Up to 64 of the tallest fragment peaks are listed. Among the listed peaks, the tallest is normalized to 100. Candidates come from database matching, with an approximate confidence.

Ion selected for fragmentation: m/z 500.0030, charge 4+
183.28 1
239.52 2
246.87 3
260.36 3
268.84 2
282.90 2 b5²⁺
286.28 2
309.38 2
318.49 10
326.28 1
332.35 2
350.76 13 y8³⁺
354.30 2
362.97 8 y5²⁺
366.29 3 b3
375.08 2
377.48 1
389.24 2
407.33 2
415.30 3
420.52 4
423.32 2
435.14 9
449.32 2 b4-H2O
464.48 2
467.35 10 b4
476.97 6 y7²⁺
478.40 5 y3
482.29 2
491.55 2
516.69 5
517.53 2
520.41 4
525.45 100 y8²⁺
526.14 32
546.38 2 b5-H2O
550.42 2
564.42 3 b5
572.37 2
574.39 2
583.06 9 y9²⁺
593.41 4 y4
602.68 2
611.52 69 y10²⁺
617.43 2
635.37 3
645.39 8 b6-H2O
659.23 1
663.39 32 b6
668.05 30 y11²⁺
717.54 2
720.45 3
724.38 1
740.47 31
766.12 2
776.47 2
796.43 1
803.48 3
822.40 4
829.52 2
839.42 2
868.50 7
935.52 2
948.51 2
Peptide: LDHTPVIGDPIDMDRFR
How sure: very strong
Other candidates: n/a
Formula: C87H137N25O27S | Calculated mass: 1995.9836 Da | Precursor error: -0.4 ppm | Explained intensity: 63% | Observed mass: 1995.983 Da

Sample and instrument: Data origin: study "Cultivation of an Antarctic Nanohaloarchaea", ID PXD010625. Sample details: run type: fraction series; organism: Candidatus Nanohaloarchaeum antarcticus with Halorubrum lacusprofundi (enrichment co-culture); material: cells (whole cell protein extract); extract: SDS-PAGE gel slice, in-gel trypsin digest; fraction: gel slice 52-95 kDa. Digestion protease: trypsin. Measured on Orbitrap Fusion Lumos. Fragment tolerance: 0.5 m/z.